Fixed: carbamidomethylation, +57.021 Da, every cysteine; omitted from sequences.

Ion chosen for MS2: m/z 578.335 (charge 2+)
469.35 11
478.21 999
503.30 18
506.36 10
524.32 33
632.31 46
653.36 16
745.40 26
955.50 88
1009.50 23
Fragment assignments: 503.30 (y4) | 632.31 (y5) | 745.40 (y6) | 955.50 (y8) | 478.21 (y8 2+) | 524.32 (b5) | 653.36 (b6) | 1009.50 (b9) | 506.36 (b5-H2O)
Interpretation: SLPLLEN(+0.98)QIK (65%); alternatively SLPLLENQ(+0.98)IK (30%)
Same sequence; the site is what is uncertain.
Source protein: Interferon-induced GTP-binding protein Mx1 (MX1, P20591)
Taxon: Homo sapiens
Neutral mass: 1154.655 Da

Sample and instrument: Origin (species): Homo sapiens. The proteins were cleaved with trypsin. Acquired on LTQ Orbitrap Velos. Expect fragment mass errors of up to 0.5 m/z.